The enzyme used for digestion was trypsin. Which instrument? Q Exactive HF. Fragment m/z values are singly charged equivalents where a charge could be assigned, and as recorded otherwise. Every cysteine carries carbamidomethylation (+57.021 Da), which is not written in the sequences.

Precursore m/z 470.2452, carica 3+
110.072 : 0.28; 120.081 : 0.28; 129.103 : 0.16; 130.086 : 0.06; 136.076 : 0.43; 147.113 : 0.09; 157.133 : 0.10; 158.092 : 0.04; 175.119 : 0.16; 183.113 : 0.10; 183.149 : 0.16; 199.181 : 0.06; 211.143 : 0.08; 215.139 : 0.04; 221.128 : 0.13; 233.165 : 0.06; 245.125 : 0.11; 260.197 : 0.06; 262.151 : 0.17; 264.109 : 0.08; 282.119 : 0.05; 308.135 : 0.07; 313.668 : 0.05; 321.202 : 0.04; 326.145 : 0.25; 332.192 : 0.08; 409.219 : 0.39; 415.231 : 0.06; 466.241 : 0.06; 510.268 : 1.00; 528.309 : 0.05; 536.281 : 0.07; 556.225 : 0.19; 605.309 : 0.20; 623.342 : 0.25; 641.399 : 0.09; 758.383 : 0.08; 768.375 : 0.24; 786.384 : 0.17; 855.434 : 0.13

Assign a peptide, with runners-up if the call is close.
STHPISYLTFSR (high)

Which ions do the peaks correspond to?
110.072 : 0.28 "Imm-H"; 120.081 : 0.28 "Imm-F"; 129.103 : 0.16 "?"; 130.086 : 0.06 "?"; 136.076 : 0.43 "Imm-Y"; 147.113 : 0.09 "?"; 157.133 : 0.10 "?"; 158.092 : 0.04 "y1-NH3"; 175.119 : 0.16 "y1"; 183.113 : 0.10 "?"; 183.149 : 0.16 "internal PI-CO"; 199.181 : 0.06 "?"; 211.143 : 0.08 "internal PI"; 215.139 : 0.04 "internal LT"; 221.128 : 0.13 "?"; 233.165 : 0.06 "?"; 245.125 : 0.11 "y2-NH3"; 260.197 : 0.06 "?"; 262.151 : 0.17 "y2"; 264.109 : 0.08 "?"; 282.119 : 0.05 "?"; 308.135 : 0.07 "b3-H2O"; 313.668 : 0.05 "?"; 321.202 : 0.04 "?"; 326.145 : 0.25 "b3"; 332.192 : 0.08 "?"; 409.219 : 0.39 "y3"; 415.231 : 0.06 "?"; 466.241 : 0.06 "?"; 510.268 : 1.00 "y4"; 528.309 : 0.05 "?"; 536.281 : 0.07 "b5"; 556.225 : 0.19 "?"; 605.309 : 0.20 "b6-H2O"; 623.342 : 0.25 "?"; 641.399 : 0.09 "?"; 758.383 : 0.08 "a7"; 768.375 : 0.24 "b7-H2O"; 786.384 : 0.17 "b7"; 855.434 : 0.13 "y7-H2O"

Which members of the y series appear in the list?
y1, y2, y3 and y4.